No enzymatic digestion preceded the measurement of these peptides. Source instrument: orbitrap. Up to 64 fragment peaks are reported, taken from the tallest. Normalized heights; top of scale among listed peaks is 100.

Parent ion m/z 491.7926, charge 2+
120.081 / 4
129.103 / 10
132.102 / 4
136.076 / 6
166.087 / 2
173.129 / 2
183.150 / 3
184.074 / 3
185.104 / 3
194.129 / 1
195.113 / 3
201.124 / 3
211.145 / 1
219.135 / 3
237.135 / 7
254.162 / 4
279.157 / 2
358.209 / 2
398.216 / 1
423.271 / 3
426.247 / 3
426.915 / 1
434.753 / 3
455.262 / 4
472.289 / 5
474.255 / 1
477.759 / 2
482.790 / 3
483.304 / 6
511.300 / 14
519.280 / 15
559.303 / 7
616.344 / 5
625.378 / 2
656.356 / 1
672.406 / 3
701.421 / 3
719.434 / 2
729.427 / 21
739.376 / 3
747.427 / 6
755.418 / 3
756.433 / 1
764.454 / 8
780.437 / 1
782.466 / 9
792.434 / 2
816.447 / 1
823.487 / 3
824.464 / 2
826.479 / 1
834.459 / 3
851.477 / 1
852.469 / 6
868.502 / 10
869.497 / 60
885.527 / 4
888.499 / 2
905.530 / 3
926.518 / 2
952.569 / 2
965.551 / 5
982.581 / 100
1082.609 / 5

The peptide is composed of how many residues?
9 amino acid residues.

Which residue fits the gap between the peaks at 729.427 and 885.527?
The match is arginine (R): gap 156.100, residue mass 156.101.

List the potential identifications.
- PRGSIPRSL (99%)

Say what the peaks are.
982.581 → precursor
729.427 → y7
511.300 → b5
868.502 → y8-NH3
764.454 → b7
237.135 → b2-NH3
483.304 → a5
747.427 → b7-NH3
472.289 → y4
254.162 → b2
455.262 → y4-NH3
885.527 → y8
132.102 → y1
426.247 → b8^2+
834.459 → b8-NH3
482.790 → precursor-H2O^2+
219.135 → y2
201.124 → y2-H2O
672.406 → y6
434.753 → y8-NH3^2+
358.209 → y3-NH3
398.216 → b4

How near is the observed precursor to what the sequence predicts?
m/z (calc) = 491.7933; error = -1.3 ppm.

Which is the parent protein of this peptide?
DNA replication licensing factor MCM6 (MCM6, Q14566), residues 216 to 224.

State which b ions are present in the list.
b2, b4, b5, b7 and b8.